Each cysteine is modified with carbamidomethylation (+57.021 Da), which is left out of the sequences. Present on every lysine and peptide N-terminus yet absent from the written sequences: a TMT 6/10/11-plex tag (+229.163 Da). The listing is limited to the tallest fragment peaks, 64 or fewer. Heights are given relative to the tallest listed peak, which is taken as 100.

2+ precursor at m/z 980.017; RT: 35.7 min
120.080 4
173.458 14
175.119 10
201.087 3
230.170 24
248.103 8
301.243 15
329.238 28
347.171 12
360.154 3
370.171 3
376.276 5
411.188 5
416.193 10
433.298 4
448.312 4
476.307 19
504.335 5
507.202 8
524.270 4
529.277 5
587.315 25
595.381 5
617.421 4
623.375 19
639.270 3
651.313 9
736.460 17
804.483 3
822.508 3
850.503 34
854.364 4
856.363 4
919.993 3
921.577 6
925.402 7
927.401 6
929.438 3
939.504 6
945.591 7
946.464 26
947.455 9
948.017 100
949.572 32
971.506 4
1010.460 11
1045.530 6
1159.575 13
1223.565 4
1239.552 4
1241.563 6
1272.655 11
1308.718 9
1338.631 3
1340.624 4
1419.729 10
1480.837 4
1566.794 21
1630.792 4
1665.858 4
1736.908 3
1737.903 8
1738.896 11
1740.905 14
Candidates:
* VFFLNVPFDSIM(ox)ER | 0.99
Theoretical neutral mass: 1958.0175 Da | Matched intensity: 70% | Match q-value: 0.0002 | From protein: Adenylate kinase 8 (AK8, Q96MA6) | Protein positions: 375-388 | Order not shown by the fragments: P7-D9, S10-E13
Fragment annotation: imm. F 120.08, y1 175.12, cleaved tag 230.17, a1 301.24, b1 329.24, int. PFD 360.15, a2 448.31, b2 476.31, y5-CH4SO 587.32, a3 595.38, b3 623.38, y5 651.31, b4 736.46, a5 822.51, b5 850.50, a6 921.58, y8-CH4SO 946.46, prec-CH4SO++ 948.02, b6 949.57, prec-NH3++ 971.51, y8 1010.46, y9-CH4SO 1045.53, y10-CH4SO 1159.58, y10 1223.57, y11-CH4SO 1272.66, b9 1308.72, y12-CH4SO 1419.73, y13-CH4SO 1566.79, y13 1630.79

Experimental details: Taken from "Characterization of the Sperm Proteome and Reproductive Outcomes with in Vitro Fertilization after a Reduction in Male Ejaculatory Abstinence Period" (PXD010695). The sample was prepared from Homo sapiens. Sample details: material: sperm from semen; clinical group: normal. Proteins were digested with trypsin. Spectra from Orbitrap Fusion, fragmentation method HCD.